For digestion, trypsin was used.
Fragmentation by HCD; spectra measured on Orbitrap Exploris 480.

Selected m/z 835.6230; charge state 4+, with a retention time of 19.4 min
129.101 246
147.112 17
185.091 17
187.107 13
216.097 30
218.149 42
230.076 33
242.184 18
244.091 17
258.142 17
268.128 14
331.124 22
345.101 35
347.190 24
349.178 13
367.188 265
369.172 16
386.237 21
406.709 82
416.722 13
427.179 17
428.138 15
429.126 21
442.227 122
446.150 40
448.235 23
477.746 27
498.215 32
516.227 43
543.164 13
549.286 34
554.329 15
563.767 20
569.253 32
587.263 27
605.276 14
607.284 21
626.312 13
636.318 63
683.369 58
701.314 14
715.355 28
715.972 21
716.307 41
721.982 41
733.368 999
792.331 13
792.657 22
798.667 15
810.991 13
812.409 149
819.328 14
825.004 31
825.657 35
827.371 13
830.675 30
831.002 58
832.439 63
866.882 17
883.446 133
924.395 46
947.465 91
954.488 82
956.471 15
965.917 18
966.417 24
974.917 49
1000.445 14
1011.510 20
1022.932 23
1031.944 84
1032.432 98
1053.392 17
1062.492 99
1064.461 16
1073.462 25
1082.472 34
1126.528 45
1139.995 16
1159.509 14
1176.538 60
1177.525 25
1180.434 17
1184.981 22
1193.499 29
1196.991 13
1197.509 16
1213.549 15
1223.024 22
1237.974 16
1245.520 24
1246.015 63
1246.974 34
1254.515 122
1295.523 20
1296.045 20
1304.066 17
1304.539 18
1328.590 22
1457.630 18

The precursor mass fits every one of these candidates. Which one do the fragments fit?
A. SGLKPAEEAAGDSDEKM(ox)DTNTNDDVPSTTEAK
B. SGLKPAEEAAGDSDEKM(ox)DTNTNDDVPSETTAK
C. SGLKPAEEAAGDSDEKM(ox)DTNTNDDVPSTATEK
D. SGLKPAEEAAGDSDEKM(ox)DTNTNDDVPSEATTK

SGLKPAEEAAGDSDEKM(ox)DTNTNDDVPSTTEAK, choice A. Match counts for b and y ions: 40 for A, 38 for B, 38 for C and 37 for D.

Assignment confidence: 99%
Matched peaks:
y7: 733.368
y7++: 367.188
y1-H2O: 129.101
b8: 812.409
b9: 883.446
b9++: 442.227
b24++: 1254.515
y10: 1062.492
y9: 947.465
b20++: 1031.944
b8++: 406.709
b10: 954.488
y6: 636.318
b24-NH3++: 1246.015
y8: 832.439
y11: 1176.538
b7: 683.369
b19++: 974.917
b18++: 924.395
b12: 1126.528
internal PSTTE: 516.227
y2: 218.149
b21+++: 721.982
internal TNDD: 446.150
internal NDD: 345.101
b21++: 1082.472
y5: 549.286
internal ND: 230.076
internal PAEEA: 498.215
internal PAEEAA: 569.253
internal TN: 216.097
y22++: 1193.499
y7-H2O: 715.355
internal PSTTEA: 587.263
b10++: 477.746
b21-H2O++: 1073.462
y3: 347.190
b24-H2O++: 1245.520
b19-NH3++: 966.417
y4: 448.235
b20-H2O++: 1022.932
internal DTN: 331.124
b14: 1328.590
y22-NH3++: 1184.981
b4: 386.237
b13++: 607.284
b11: 1011.510
b12++: 563.767
b25-NH3++: 1295.523
b19-H2O++: 965.917
internal LK: 242.184
b15: 1457.630
b17++: 866.882
b3: 258.142
b25++: 1304.066
internal PAEE: 427.179
internal AGD: 244.091
y1: 147.112
internal PS: 185.091
b6: 554.329
b13: 1213.549
y11-NH3: 1159.509
y8++: 416.722
b23++: 1196.991